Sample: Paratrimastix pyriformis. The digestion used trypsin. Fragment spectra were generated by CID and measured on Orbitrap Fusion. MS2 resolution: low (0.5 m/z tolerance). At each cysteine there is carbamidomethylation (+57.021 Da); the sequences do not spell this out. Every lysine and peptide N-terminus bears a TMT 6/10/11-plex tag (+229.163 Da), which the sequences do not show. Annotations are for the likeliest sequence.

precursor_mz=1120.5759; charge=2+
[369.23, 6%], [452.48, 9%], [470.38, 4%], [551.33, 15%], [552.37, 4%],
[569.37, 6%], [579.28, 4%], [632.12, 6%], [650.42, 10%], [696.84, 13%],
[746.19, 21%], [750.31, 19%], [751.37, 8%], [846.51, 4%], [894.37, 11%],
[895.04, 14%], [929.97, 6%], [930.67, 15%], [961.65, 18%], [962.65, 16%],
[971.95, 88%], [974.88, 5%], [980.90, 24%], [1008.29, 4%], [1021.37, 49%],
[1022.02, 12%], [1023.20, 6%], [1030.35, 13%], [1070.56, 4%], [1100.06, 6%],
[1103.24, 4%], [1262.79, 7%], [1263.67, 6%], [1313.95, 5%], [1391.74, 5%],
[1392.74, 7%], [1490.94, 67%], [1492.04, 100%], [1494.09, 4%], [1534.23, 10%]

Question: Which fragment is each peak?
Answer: 750.31 y7; 579.28 b3; 650.42 b4; 846.51 b6; 961.65 b7; 1262.79 b9; 1391.74 b10; 696.84 b10++; 1490.94 b11; 746.19 b11++; 980.90 b16++; 1030.35 b17++; 1021.37 b17-H2O++; 551.33 a3; 751.37 y7 isotope; 1263.67 b9 isotope

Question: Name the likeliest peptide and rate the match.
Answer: VLHAPVDWDEVPAEATVY (confidence 0.99)

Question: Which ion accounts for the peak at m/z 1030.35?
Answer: You are looking at b17++ at m/z 1030.35, which corresponds to the first 17 residues (VLHAPVDWDEVPAEATV), charge 2+.

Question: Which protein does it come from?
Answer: 4-alpha-glucanotransferase (PAPYR_1866, A0ABQ8UTR8), residues 268 to 285.

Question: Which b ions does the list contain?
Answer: b3, b4, b6, b7, b9, b10, b11, b16 and b17.